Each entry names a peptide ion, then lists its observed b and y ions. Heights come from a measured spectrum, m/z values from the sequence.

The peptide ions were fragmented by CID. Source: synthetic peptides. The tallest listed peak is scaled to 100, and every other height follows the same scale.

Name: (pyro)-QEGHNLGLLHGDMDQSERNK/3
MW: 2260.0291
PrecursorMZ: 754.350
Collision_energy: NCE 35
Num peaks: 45
261.156 2 y2
273.653 1 y4^2
298.103 1 b3
381.199 7 y6^2
417.257 14 y3
435.162 25 b4
438.712 2 y7^2
504.232 29 y8^2
541.773 18 b10^2
546.299 4 y4
549.205 56 b5
561.746 4 y9^2
570.283 10 b11^2
590.257 29 y10^2
627.797 28 b12^2
633.331 23 y5
658.786 32 y11^2
662.289 59 b6
693.317 9 b13^2
715.328 31 y12^2
719.311 23 b7
761.390 26 y6
771.870 9 y13^2
800.381 100 y14^2
814.860 6 b15^2
832.395 37 b8
856.923 56 y15^2
858.376 21 b16^2
876.417 18 y7
913.944 89 y16^2
922.897 10 b17^2
945.479 38 b9
982.474 2 y17^2
1000.948 5 b18^2
1007.457 24 y8
1010.984 3 y18^2
1057.969 8 b19^2
1082.538 10 b10
1122.484 9 y9
1139.559 1 b11
1179.506 31 y10
1254.586 8 b12
1316.565 6 y11
1429.649 1 y12
1500.654 2 b14

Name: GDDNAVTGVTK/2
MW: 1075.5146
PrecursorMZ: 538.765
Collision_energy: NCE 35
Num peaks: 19
173.056 2 b2
248.160 31 y2
288.083 5 b3
347.229 5 y3
402.126 7 b4
404.250 33 y4
452.740 13 y9^2
473.163 36 b5
505.298 98 y5
510.254 3 y10^2
572.231 22 b6
604.366 100 y6
673.279 10 b7
675.404 28 y7
730.300 2 b8
789.446 12 y8
829.369 30 b9
904.473 10 y9
930.416 8 b10

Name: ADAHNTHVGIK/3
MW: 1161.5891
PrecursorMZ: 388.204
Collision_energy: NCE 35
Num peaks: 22
147.113 5 y1
159.113 6 y3^2
187.071 14 b2
208.647 6 y4^2
258.108 3 b3
277.176 4 y5^2
317.218 13 y3
327.700 4 y6^2
374.162 21 b7^2
395.167 2 b4
416.287 23 y4
423.696 12 b8^2
452.207 21 b9^2
453.251 43 y8^2
488.770 100 y9^2
509.210 32 b5
546.283 53 y10^2
553.346 3 y5
610.258 1 b6
654.393 1 y6
747.317 2 b7
768.436 6 y7

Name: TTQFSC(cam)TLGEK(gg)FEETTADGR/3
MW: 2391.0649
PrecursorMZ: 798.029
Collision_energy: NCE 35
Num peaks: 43
232.140 8 y2
260.130 1 y5^2
331.161 5 b3
347.167 10 y3
375.175 1 y7^2
418.204 16 y4
439.696 1 y8^2
478.230 10 b4
513.230 3 y9^2
519.252 27 y5
565.262 5 b5
620.300 30 y6
634.299 24 y10^2
684.317 9 b11^2
698.821 10 y11^2
725.292 89 b6
727.331 47 y12^2
749.342 41 y7
757.851 10 b12^2
783.873 13 y13^2
822.372 9 b13^2
826.340 3 b7
834.397 18 y14^2
878.385 40 y8
886.893 9 b14^2
914.413 15 y15^2
937.417 4 b15^2
939.424 10 b8
957.929 100 y16^2
987.941 4 b16^2
996.445 4 b9
1023.460 7 b17^2
1025.453 23 y9
1031.463 49 y17^2
1080.973 8 b18^2
1095.492 30 y18^2
1109.484 3 b19^2
1125.488 9 b10
1146.016 1 y19^2
1267.591 2 y10
1367.626 2 b11
1396.634 2 y11
1453.655 3 y12

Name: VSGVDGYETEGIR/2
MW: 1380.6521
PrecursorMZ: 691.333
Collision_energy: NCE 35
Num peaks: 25
244.129 5 b3
288.203 2 y2
343.198 12 b4
345.224 14 y3
458.225 21 b5
474.267 10 y4
515.246 3 b6
520.238 4 y9^2
569.772 3 y10^2
575.315 27 y5
598.283 20 y11^2
641.799 27 y12^2
678.309 12 b7
704.357 48 y6
807.352 6 b8
867.421 19 y7
908.400 3 b9
924.442 66 y8
1037.442 6 b10
1039.469 100 y9
1094.464 1 b11
1138.537 4 y10
1195.559 14 y11
1207.548 7 b12
1282.591 2 y12

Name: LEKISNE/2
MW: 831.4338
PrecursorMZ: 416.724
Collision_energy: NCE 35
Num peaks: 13
148.060 13 y1
243.134 51 b2
262.103 8 y2
343.198 7 b6^2
349.135 9 y3
360.182 4 y6^2
371.229 7 b3
462.219 7 y4
484.313 9 b4
571.345 10 b5
590.314 100 y5
685.388 20 b6
719.357 19 y6